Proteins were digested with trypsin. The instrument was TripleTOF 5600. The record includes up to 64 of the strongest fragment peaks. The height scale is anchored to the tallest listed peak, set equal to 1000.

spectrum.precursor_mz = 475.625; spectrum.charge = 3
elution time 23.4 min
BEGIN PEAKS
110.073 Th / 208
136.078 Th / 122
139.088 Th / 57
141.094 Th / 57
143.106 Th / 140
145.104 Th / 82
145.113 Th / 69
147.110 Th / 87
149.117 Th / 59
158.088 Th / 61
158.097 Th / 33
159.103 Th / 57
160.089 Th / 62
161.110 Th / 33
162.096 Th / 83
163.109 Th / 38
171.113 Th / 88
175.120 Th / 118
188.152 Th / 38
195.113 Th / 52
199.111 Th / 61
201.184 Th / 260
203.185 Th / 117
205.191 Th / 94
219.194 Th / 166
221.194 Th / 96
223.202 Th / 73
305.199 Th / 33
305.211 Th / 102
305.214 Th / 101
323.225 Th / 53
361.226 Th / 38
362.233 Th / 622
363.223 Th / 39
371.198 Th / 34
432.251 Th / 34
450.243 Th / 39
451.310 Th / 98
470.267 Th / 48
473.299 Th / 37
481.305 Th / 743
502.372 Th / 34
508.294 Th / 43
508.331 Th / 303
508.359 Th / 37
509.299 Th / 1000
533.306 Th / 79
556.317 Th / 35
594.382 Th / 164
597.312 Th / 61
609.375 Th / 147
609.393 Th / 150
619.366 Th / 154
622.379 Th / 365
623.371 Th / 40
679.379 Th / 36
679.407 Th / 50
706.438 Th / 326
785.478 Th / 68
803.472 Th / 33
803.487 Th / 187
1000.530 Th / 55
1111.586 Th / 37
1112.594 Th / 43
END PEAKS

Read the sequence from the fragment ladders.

The neutral mass calculated from the precursor m/z 475.625 and charge 3+ is 1423.853 Da.

The y series goes from the C-terminus, and its starting value is water plus a proton (19.018):
y1 451.310: +432.292 = K(+304.21)
y2 508.331: +57.021 = G
y3 609.393: +101.062 = T
y4 706.438: +97.045 = P
y5 803.487: +97.049 = P
From: last y ion; to: whole peptide (MH+); difference: 621.37 = a stretch that the mass alone does not identify

b-ion ladder, read starting at the N-terminus, from a single proton (1.007):
b1 362.233: +361.226 = G with the terminal +304.21
b2 509.299: +147.066 = F
b3 622.379: +113.080 = L/I

Peptide: (itraq8)-GFIPPTGK(itraq8) | calculated mass: 1423.865 Da. These steps cannot tell L from I.

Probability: 99%
Assignments: 509.299 [b_2]; 481.305 [a_2]; 362.233 [b_1]; 622.379 [b_3]; 706.438 [y_4]; 508.331 [y_2]; 803.487 [y_5]; 594.382 [a_3]; 609.393 [y_3]; 305.211 [whole tag]; 451.310 [y_1]; 785.478 [y_5-H2O]; 195.113 [PP internal]; 305.199 [y_3^2]